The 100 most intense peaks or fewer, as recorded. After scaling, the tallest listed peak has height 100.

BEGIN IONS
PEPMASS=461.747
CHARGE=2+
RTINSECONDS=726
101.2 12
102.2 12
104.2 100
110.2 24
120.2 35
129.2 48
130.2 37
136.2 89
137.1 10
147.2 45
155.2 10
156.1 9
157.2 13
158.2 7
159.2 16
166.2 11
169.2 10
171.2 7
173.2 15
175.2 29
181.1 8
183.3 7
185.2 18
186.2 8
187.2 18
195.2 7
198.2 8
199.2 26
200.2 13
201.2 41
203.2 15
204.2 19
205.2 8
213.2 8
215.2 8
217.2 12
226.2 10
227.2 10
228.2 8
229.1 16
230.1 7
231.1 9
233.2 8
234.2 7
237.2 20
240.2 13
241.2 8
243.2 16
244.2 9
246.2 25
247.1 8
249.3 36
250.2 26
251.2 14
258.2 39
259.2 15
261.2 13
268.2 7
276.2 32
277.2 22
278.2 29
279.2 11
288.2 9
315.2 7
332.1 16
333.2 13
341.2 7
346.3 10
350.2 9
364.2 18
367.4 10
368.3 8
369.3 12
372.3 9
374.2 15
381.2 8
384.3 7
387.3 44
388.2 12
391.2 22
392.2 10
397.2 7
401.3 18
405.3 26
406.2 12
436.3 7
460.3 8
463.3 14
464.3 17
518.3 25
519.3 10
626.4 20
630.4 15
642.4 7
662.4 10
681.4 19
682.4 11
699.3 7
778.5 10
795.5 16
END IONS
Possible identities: {"EYILQEK": "40%", "EKFLEEK": "25%"}
More than one peptide fits the precursor and some of the fragments.
What each peak is for the first candidate:
y1: 147.2
y2: 276.2
y5: 630.4
y6++: 397.2
y1-H2O: 129.2
imm Y: 136.2

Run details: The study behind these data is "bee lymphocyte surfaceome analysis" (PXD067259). Organism of origin: Apis mellifera. Sample details: material: hemocytes; extract: cell-surface tryptic shaving peptides. Protein cleavage by trypsin. The instrument in this experiment was Orbitrap Exploris 240; ions were fragmented by HCD. Fragment tolerance: 0.5 m/z.